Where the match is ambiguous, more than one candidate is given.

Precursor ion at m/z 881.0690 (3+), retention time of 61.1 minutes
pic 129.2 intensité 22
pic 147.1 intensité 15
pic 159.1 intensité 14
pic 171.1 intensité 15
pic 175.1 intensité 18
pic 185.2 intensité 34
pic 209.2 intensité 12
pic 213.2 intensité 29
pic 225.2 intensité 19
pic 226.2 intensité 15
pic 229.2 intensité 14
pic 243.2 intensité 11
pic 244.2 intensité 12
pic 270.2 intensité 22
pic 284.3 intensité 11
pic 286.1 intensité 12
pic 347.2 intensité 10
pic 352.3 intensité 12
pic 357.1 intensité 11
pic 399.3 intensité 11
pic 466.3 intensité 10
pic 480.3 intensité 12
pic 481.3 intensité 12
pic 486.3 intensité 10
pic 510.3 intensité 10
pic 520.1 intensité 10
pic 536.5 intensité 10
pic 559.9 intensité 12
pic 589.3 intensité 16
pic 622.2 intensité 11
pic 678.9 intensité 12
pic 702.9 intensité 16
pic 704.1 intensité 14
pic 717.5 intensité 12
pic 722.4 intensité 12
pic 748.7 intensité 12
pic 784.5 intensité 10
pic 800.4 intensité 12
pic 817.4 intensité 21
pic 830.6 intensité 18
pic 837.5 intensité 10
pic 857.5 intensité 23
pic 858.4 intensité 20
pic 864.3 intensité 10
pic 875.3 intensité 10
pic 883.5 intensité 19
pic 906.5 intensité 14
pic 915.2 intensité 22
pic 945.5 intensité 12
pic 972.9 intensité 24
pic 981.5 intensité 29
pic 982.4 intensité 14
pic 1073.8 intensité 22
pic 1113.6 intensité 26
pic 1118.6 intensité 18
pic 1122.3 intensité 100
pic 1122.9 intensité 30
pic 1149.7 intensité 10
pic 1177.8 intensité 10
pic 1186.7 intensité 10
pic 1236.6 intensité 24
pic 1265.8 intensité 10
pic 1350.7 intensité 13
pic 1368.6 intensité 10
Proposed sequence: LGVEPSDDDC[+57.0215]VSVQHVC[+57.0215]TIVSFR plus a sodium ion in place of a proton (+21.982 Da), site not determined 40%
Annotated peaks:
1122.3 → y19 2+
981.5 → y8
270.2 → b3
1073.8 → y18 2+
915.2 → y15 2+
1118.6 → y9
175.1 → y1
171.1 → b2
982.4 → y8 M+1
748.7 → y19 3+
559.9 → y9 2+
722.4 → y6
399.3 → b4
1186.7 → y20 2+
875.3 → prec-H2O 3+

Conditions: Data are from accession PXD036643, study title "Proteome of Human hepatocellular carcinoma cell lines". This one is from Homo sapiens. Experimental condition: run type: fraction series; strain: HCCLM3; material: cultured cells; health: hepatocellular carcinoma; medium: DMEM with 10% fetal bovine serum; extract: whole-cell lysate tryptic peptides, high-pH reversed-phase fractionated; fraction: 5. Digestion enzyme: trypsin. Instrument: Q Exactive HF (fragmentation by HCD). Fragment masses are of low resolution, good to about 0.5 m/z.